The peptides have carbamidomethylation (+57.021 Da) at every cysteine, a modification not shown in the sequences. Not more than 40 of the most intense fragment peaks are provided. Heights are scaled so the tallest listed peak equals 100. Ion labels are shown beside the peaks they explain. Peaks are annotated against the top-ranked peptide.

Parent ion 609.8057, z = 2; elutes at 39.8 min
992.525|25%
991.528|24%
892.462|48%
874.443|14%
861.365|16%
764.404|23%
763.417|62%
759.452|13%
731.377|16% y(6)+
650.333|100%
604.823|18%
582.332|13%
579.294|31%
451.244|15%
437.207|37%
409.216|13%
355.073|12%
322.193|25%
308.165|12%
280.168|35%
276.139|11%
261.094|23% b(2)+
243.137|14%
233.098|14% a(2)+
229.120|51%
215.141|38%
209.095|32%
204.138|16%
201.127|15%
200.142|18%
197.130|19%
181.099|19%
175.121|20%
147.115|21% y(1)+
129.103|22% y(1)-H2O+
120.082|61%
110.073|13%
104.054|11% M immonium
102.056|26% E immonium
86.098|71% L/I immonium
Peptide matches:
* MEINPEMLNK | 90%
PTMs: none; Molecular formula: C51H87N13O17S2; Calculated mass: 1217.5784 Da; Mass error: +15.1 ppm; Backbone bonds with an ion: 3 of 9; Protein's organism: Homo sapiens; Precursor neutral mass: 1217.597 Da; Residues whose order the peaks leave open: M1-E2, I3-N4, P5-N9

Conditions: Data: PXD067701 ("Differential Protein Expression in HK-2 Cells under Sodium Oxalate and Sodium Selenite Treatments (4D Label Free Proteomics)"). Species sampled: Homo sapiens. Conditions of this sample: strain: HK-2; material: cells. The protein sample was treated with trypsin for digestion. Tandem mass spectra were obtained on Q Exactive by means of HCD fragmentation.